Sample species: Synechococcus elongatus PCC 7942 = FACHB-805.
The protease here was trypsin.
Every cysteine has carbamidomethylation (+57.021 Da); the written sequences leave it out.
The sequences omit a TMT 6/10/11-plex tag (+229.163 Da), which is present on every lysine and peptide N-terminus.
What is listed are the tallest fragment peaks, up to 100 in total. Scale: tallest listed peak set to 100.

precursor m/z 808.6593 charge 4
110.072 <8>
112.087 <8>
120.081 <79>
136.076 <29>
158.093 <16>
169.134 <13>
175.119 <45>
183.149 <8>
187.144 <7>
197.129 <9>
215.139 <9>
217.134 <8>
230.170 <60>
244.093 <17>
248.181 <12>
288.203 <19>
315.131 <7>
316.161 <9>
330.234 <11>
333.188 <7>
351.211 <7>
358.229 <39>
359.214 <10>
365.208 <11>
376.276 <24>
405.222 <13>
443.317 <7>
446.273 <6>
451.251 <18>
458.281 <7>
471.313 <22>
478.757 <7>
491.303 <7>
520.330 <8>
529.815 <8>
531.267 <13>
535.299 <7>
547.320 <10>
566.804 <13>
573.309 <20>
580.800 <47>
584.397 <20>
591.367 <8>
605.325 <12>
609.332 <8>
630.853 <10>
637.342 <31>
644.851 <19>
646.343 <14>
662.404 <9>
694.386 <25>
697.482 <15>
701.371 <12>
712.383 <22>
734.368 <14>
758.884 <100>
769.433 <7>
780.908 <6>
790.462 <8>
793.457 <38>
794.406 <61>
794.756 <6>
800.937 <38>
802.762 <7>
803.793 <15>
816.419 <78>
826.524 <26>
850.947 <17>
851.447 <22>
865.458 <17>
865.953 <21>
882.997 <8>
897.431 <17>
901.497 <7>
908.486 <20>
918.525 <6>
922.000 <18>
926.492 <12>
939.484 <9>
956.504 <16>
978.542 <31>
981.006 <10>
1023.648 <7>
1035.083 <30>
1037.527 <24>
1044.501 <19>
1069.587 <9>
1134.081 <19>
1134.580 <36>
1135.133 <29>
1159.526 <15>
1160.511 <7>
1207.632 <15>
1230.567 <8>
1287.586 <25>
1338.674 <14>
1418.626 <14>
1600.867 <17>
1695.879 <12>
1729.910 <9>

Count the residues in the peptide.
Peptide length = 26 residues.

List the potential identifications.
SRIEADCVIQDALLMGADFYETSELR [fairly confident, 90%]

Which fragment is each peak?
112.09 R-NH3 immonium, 120.08 F immonium, 136.08 Y immonium, 158.09 y1-NH3, 175.12 y1, 230.17 tag ion, 244.09 int(GAD), 288.20 y2, 315.13 int(QDA), 451.25 b6 2+, 531.27 b7 2+, 580.80 b8 2+, 605.33 y5, 637.34 b9 2+, 701.37 b10 2+, 734.37 y6, 758.88 b11 2+, 769.43 b5-NH3, 794.41 b12 2+, 850.95 b13 2+, 851.45 b13 2+ iso1, 897.43 y7, 901.50 b6, 1044.50 y8, 1159.53 y9, 1230.57 y10, 1287.59 y11, 1418.63 y12
Probable co-eluting peptide: EVDRPFLMAVEDVFTITGR, 3+, precursor 808.77. Ions: 333.19 y3, 446.27 y4, 458.28 b2, 547.32 y5, 573.31 b3, 694.39 y6, 793.46 y7, 908.49 y8, 1037.53 y9, 1207.63 y11, 1338.67 y12, 1695.88 y15